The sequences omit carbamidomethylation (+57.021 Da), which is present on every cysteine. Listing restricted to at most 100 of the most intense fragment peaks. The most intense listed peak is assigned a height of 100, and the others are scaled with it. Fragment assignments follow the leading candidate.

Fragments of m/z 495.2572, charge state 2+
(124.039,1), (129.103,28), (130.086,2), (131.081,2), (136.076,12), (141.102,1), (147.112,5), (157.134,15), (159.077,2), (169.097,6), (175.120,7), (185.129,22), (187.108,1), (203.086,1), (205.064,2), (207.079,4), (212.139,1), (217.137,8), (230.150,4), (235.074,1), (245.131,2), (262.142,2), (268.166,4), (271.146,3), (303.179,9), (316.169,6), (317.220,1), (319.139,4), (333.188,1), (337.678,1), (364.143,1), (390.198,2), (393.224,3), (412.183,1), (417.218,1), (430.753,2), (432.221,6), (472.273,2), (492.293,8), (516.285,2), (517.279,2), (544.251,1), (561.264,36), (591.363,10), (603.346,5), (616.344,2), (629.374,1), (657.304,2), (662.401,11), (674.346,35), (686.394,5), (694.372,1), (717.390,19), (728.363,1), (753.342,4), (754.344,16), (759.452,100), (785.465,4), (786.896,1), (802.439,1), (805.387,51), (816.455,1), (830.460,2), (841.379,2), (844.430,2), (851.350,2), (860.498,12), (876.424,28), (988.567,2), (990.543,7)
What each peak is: [(175.120, "y1+ +R"), (303.179, "y2+ +Q"), (432.221, "y3+ +E"), (561.264, "y4+ +E"), (674.346, "y5+ +I"), (337.678, "y5++"), (805.387, "y6+ +M"), (876.424, "y7+ +A"), (185.129, "b2+ +LA"), (316.169, "b3+ +M"), (157.134, "a2+")]
Top candidate: LAMIEEQR (prob. 99%)
Mods: none
Precursor mass error: -1.3 ppm
Precursor neutral mass: 988.500 Da
Stretches of unproven order: none

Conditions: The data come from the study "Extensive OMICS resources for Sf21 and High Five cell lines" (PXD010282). The study's record names Spodoptera frugiperda and Trichoplusia ni. The sample: strain: High Five; material: cells; extract: tryptic peptides, high pH reversed-phase prefractionated; method: MaxQuant Andromeda peak list, HCD FTMS. Digestion of the proteins employed trypsin. These are deconvoluted peaks, so an ion of higher charge, the precursor included, can appear at its 1+ m/z.